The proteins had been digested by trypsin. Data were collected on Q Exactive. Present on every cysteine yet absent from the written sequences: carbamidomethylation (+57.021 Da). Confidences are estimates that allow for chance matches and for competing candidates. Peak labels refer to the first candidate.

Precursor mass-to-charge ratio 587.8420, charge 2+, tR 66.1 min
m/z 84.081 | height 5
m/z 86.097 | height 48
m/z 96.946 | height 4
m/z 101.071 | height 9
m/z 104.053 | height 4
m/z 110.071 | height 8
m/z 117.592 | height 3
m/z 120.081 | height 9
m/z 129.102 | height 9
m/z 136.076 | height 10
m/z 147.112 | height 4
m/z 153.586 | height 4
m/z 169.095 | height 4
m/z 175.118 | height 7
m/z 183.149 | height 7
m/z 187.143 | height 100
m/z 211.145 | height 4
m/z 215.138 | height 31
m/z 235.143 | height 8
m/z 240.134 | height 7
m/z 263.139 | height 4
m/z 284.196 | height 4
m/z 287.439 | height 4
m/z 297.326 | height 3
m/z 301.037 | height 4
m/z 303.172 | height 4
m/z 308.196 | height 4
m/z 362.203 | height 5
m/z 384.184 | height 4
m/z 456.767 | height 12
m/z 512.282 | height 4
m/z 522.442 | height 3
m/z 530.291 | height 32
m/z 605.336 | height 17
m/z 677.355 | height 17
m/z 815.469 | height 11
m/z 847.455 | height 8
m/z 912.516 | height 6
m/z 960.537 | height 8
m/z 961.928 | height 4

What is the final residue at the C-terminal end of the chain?
Lysine, written K.

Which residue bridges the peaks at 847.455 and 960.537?
Observed 113.082, residue mass 113.084, matched to leucine or isoleucine (L/I).

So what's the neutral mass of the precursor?
Evaluating 2 × (m/z − 1.00728) gives 1173.669 Da.

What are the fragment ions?
Imm-K-NH3 (84.08), Imm-L/I (86.10), Imm-F (120.08), y1-H2O (129.10), y1 (147.11), int PA (169.10), a2 (187.14), b2 (215.14), int PAA (240.13), int ILG (284.20), y4 (362.20), int PAAGS (384.18), y6-H2O (512.28), y6 (530.29), y7 (677.36), y9 (847.46), y10 (960.54)

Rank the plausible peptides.
1. TILGIFPAAGSK 99%

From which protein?
Putative 2-octaprenyl-3-methyl-6-methoxy-1, 4-benzoquinol hydroxylase (NITMOv2_2393, A0A0K2GCY0), residues 209 to 220.